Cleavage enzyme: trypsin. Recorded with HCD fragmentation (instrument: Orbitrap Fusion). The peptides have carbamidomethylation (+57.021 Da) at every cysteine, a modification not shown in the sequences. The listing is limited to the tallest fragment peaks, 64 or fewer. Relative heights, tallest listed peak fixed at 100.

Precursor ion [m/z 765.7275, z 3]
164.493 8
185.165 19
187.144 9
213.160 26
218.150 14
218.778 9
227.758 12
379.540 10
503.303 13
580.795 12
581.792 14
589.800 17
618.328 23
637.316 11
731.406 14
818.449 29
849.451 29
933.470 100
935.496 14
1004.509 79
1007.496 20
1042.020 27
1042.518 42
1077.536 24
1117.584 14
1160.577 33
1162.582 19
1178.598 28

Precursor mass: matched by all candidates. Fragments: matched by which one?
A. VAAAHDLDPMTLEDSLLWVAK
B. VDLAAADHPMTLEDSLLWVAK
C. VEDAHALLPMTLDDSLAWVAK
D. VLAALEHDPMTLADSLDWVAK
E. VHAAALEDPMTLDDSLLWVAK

Answer: D
Series b and y, matched ions: 2 for A, 2 for B, 8 for C, 14 for D and 2 for E.

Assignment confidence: 99%
Assigned peaks: 933.470: y8, 1004.509: y9, 1042.518: y19^2+ iso1, 1160.577: b11-H2O, 849.451: b8, 818.449: y7, 1178.598: b11, 1042.020: y19^2+, 213.160: b2, 1077.536: b10, 618.328: y5, 185.165: a2, 589.800: b11^2+, 731.406: y6, 218.150: y2, 1117.584: y10, 503.303: y4, 580.795: b11-H2O^2+